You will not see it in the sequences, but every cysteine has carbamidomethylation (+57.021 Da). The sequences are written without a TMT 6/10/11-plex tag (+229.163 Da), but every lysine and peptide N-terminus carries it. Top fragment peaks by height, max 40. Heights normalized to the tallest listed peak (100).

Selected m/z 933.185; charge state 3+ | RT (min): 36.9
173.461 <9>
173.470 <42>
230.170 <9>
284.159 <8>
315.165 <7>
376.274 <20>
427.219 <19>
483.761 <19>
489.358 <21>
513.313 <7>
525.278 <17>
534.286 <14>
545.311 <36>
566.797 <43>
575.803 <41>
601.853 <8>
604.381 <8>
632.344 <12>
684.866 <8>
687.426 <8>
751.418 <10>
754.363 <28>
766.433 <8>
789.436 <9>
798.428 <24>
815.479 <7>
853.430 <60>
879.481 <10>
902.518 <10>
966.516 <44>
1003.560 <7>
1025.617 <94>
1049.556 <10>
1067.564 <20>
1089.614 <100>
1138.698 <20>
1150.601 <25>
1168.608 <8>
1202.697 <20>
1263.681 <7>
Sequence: M[Oxidation]FTEVLTTISNIIPLQM[Oxidation]DLK
Estimated probability: 99%
Molecular formula: C120[13C]8H215N25[15N]2O37S2
Calculated monoisotopic mass: 2796.5423 Da
Intensity explained: 70%
Cleavages seen: 12 of 19
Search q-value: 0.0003
Neutral mass: 2796.533 Da
Residues whose order the peaks leave open: M1-E4, I9-I12, P14-L15
Fragment annotation:
ion	m/z
tag ion	230.170
internal-ISN	315.165
y1	376.274
y2	489.358
y7-CH4SO^2	513.313
y7^2	545.311
y8^2	601.853
y3	604.381
y4-CH4SO	687.426
y4	751.418
b4	754.363
b5-CH4SO	789.436
y12^2	815.479
b5	853.430
y5	879.481
b6-CH4SO	902.518
b6	966.516
b7-CH4SO	1003.560
y7-CH4SO	1025.617
b7-H2O	1049.556
b7	1067.564
y7	1089.614
y8-CH4SO	1138.698
b8-H2O	1150.601
b8	1168.608
y8	1202.697
b9-H2O	1263.681

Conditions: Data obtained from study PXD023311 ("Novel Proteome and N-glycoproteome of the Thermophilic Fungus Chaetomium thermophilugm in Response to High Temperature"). The sample is from Thermochaetoides thermophila. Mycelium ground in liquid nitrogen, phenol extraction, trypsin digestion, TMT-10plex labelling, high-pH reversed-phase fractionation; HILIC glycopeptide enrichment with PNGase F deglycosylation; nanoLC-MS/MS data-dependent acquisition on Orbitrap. Sample conditions: strain: CGMCC 3.17990; material: mycelium; medium: CCM medium; time: 3 days growth; temperature: 30, 50 and 55 °C mixed in one TMT set; fraction: 8. The proteins underwent trypsin digestion. Mass spectrometer: Q Exactive Plus. Fragmentation method: HCD.